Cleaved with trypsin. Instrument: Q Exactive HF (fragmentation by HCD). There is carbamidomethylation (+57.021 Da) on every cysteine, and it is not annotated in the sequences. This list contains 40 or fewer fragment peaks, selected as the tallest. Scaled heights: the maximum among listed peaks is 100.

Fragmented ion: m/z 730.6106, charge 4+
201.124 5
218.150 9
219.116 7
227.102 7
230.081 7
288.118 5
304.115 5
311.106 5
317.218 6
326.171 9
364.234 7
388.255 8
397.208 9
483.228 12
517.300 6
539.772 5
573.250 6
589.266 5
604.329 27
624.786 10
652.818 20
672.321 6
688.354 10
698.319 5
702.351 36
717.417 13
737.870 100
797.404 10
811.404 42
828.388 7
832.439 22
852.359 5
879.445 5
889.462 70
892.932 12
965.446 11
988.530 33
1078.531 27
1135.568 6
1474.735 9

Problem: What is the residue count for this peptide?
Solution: The peptide is 26 residues long.

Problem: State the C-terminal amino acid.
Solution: Lysine, symbol K.

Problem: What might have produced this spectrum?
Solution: ILHGEYDHLPEVAFYM(ox)VGDISEAVAK (high, 99%)

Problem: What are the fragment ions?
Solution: y2 +AK 218.150; y3 +V 317.218; y4 +A 388.255; y5 +E 517.300; y6 +S 604.329; y7 +I 717.417; y8 +D 832.439; y9 +G 889.462; y10 +V 988.530; y11 +M(ox) 1135.568; b3 +ILH 364.234; b7 828.388; b8 +H 965.446; b8^2 483.228; b9 +L 1078.531; b9^2 539.772; b11^2 +PE 652.818; b12^2 +V 702.351; b13 +A 1474.735; b13^2 737.870; b14^2 +F 811.404; b15^2 +Y 892.932; y2-NH3 201.124; int. PE 227.102; int. SEA 288.118; int. YM(ox) 311.106; int. PEV 326.171; int. PEVA 397.208

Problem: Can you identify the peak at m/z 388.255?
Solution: m/z 388.255: y4, the last 4 residues (AVAK), charge 1+.

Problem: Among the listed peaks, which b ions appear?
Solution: b3, b7, b8, b9, b11, b12, b13, b14 and b15.

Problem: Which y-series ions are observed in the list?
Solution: y2, y3, y4, y5, y6, y7, y8, y9, y10 and y11.